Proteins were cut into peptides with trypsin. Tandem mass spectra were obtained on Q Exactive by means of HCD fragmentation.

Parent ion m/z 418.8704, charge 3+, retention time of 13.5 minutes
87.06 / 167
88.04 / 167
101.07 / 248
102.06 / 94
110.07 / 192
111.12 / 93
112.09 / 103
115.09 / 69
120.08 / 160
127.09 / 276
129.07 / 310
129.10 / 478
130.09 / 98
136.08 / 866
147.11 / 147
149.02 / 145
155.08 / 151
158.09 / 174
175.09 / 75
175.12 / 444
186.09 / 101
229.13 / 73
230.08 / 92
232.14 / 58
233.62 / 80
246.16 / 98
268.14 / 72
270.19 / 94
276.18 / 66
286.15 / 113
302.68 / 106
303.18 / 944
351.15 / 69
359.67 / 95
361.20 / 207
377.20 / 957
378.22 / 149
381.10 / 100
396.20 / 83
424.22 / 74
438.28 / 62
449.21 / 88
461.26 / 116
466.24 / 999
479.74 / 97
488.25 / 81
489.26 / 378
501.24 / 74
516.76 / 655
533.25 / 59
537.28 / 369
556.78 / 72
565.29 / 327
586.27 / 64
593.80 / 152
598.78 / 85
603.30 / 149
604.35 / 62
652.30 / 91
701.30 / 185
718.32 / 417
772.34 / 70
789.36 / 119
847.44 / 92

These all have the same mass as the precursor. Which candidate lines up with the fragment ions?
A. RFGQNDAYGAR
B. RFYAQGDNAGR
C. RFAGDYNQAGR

RFGQNDAYGAR, candidate A. Matched b and y ions by option: 13 for A, 3 for B and 3 for C.

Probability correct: 0.99
Labelled peaks:
87.06  N immonium
88.04  D immonium
101.07  Q immonium
112.09  R-NH3 immonium
120.08  F immonium
129.07  internal-GA
136.08  Y immonium
158.09  y1-NH3+
175.12  y1+
186.09  internal-GQ
229.13  y2-NH3+
230.08  internal-ND
233.62  y4++
246.16  y2+
276.18  a2+
286.15  y3-NH3+
303.18  y3+
351.15  b6-NH3++
359.67  b6++
361.20  b3+
449.21  y4-NH3+
461.26  a4+
466.24  y4+
489.26  b4+
537.28  y5+
586.27  b5-NH3+
603.30  b5+
652.30  y6+
701.30  b6-NH3+
718.32  b6+
772.34  b7-NH3+
789.36  b7+